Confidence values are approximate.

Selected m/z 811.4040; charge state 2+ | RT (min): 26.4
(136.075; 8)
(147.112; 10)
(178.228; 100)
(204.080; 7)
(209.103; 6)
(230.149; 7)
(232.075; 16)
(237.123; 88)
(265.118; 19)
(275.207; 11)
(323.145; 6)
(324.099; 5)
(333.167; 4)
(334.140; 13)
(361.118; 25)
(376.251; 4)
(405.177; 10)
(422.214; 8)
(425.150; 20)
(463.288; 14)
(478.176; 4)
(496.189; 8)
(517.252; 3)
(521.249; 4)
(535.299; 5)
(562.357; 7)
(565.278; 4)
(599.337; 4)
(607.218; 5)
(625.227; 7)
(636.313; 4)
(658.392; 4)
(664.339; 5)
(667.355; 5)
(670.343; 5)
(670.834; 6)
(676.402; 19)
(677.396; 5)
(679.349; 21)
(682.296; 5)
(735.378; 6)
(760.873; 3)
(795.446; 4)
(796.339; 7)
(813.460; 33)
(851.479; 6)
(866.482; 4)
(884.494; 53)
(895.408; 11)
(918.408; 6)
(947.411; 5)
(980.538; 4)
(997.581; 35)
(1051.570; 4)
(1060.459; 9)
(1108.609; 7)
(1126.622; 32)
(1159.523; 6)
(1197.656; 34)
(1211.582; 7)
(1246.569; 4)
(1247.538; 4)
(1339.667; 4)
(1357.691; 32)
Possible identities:
#1 TYC[+57.0215]AEIAHNVSTKK | firm
Mods: carbamidomethylation on C3
Chemical formula: C69H112N20O23S
Monoisotopic mass: 1620.7930 Da
Intensity explained: 73%
Cleavages seen: 13 of 13
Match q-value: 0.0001
Stretches of unproven order: none
Marked peaks: 136.08 (imm(Y)) | 147.11 (y1+) | 204.08 (internal C[+57.0215]A-CO) | 209.10 (internal AH) | 230.15 (internal TK) | 232.08 (internal C[+57.0215]A) | 237.12 (a2+) | 265.12 (b2+) | 275.21 (y2+) | 323.15 (internal AHN) | 324.10 (internal YC[+57.0215]) | 361.12 (internal C[+57.0215]AE) | 376.25 (y3+) | 422.21 (internal AHNV) | 425.15 (b3+) | 463.29 (y4+) | 478.18 (b4-H2O+) | 496.19 (b4+) | 562.36 (y5+) | 599.34 (y11++) | 607.22 (b5-H2O+) | 625.23 (b5+) | 658.39 (y6-H2O+) | 670.34 (y12-H2O++) | 670.83 (y12-NH3++) | 676.40 (y6+) | 679.35 (y12++) | 760.87 (y13++) | 795.45 (y7-H2O+) | 813.46 (y7+) | 866.48 (y8-H2O+) | 884.49 (y8+) | 980.54 (y9-NH3+) | 997.58 (y9+) | 1060.46 (b9+) | 1108.61 (y10-H2O+) | 1126.62 (y10+) | 1159.52 (b10+) | 1197.66 (y11+) | 1246.57 (b11+) | 1339.67 (y12-H2O+) | 1357.69 (y12+)

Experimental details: The sample was prepared from Arabidopsis thaliana. The study asks whether the Arabidopsis histone chaperone ASF1 works with the HIRA (H3.3) or CAF-1 (H3.1) deposition pathway. Immunoprecipitation-mass spectrometry of tagged ASF1A and ASF1B from inflorescences identified interacting proteins, alongside genetic, chromatin and transcriptomic analyses of asf1 mutants. The sample: strain: Col-0; method: IP-MS, 140 min gradient, Orbitrap. enzyme=trypsin. MS/MS fragmentation: HCD.